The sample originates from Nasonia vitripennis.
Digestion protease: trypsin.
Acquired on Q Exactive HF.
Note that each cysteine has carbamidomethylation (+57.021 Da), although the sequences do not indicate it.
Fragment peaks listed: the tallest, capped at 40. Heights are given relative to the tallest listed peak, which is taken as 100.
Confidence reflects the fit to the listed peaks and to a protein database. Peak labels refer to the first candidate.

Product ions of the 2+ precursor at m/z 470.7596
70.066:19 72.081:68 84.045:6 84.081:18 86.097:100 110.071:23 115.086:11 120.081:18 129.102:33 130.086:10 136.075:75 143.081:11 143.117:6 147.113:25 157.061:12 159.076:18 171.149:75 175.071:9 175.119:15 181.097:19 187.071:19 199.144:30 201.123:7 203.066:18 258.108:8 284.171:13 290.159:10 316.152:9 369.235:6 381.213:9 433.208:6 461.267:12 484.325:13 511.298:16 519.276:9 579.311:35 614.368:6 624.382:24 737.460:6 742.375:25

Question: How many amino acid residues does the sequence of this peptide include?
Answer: It contains 8 residues.

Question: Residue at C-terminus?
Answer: Lysine, i.e. K.

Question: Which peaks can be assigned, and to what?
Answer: {"147.11": "y1", "381.21": "y3", "579.31": "y5", "290.16": "y5^2", "742.38": "y6", "199.14": "b2", "129.10": "y1-18", "130.09": "y1-17", "201.12": "y2-17", "171.15": "a2", "433.21": "int(PTYA)", "70.07": "immonium P", "72.08": "immonium V", "84.08": "immonium K-17", "136.08": "immonium Y"}

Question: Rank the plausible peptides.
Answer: VVYPTYAK
How sure: very strong, 99%
Other candidates: none in contention

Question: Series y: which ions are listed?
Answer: y1, y3, y5 and y6.

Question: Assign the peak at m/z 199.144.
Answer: The m/z 199.144 peak is b2, meaning the first 2 residues (VV), charge 1+.